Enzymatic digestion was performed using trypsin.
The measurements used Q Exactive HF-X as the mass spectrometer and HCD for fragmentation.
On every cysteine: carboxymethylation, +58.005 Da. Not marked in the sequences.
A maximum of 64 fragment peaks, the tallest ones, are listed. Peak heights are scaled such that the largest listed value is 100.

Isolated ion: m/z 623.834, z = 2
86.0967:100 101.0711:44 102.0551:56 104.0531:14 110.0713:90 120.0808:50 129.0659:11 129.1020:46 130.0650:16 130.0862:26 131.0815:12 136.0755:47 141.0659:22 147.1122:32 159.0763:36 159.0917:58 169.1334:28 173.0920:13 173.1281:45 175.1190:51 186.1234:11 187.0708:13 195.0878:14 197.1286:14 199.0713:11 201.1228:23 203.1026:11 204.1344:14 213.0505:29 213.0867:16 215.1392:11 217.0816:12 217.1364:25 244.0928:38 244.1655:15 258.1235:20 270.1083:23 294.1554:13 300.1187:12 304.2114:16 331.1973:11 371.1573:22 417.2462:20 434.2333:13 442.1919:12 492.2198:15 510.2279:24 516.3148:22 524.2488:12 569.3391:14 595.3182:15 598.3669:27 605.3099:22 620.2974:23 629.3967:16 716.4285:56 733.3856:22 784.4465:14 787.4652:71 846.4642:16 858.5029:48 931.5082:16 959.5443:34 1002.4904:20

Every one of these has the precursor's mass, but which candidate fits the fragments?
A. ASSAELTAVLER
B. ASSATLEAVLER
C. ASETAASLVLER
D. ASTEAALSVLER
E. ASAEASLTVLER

C, that is, ASETAASLVLER. Matched ions (b and y): 4 for A, 4 for B, 9 for C, 7 for D and 4 for E.

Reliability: high
Fragment matches: 175.1190 y1; 417.2462 y3; 516.3148 y4; 629.3967 y5; 716.4285 y6; 787.4652 y7; 858.5029 y8; 959.5443 y9; 159.0763 b2; 141.0659 b2-H2O; 270.1083 b3-H2O; 371.1573 b4-H2O; 442.1919 b5-H2O; 131.0815 a2; 86.0967 imm. L/I; 102.0551 imm. E